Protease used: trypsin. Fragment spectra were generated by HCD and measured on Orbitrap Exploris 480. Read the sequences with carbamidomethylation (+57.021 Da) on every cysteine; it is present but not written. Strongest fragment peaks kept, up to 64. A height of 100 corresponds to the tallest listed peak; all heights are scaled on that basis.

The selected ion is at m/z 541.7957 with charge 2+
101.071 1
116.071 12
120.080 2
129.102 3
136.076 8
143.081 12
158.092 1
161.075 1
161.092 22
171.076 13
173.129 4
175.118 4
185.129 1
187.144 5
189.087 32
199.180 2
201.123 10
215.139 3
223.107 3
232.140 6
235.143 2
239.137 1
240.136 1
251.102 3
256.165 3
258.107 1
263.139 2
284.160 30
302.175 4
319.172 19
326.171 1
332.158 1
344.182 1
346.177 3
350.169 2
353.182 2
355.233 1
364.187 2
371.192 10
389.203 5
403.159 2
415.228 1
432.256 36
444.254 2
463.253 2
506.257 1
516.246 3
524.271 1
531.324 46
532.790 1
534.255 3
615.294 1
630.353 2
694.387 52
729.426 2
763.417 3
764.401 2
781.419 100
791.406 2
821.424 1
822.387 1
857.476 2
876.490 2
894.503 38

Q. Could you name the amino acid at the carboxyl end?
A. Arginine (R)

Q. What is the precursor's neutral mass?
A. The expression (m/z − 1.00728) × 2 evaluates to 1081.577 Da.

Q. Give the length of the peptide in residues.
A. 10 residues in total.

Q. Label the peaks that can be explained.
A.
136.076 → imm. Y
158.092 → y1-NH3
161.092 → a2
171.076 → b2-H2O
173.129 → int LS-CO
175.118 → y1
187.144 → int TL-CO
189.087 → b2
201.123 → int LS
215.139 → int TL
223.107 → int SY-CO
232.140 → y2
235.143 → int YV-CO
251.102 → int SY
263.139 → int YV
284.160 → b3-H2O
319.172 → y3
332.158 → int SYV-H2O
346.177 → int LSY-H2O
350.169 → int SYV
364.187 → int LSY
371.192 → b4-H2O
389.203 → b4
415.228 → y4-NH3
432.256 → y4
463.253 → int LSYV
531.324 → y5
532.790 → precursor-H2O 2+
534.255 → b5-H2O
694.387 → y6
781.419 → y7
876.490 → y8-H2O
894.503 → y8

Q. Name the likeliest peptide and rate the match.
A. STLSYVLSGR
Match probability: 99%
Other contenders: n/a

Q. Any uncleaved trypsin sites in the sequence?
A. There are none.

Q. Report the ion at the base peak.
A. m/z 781.419 is labelled y7, which refers to the last 7 residues (SYVLSGR), charge 1+.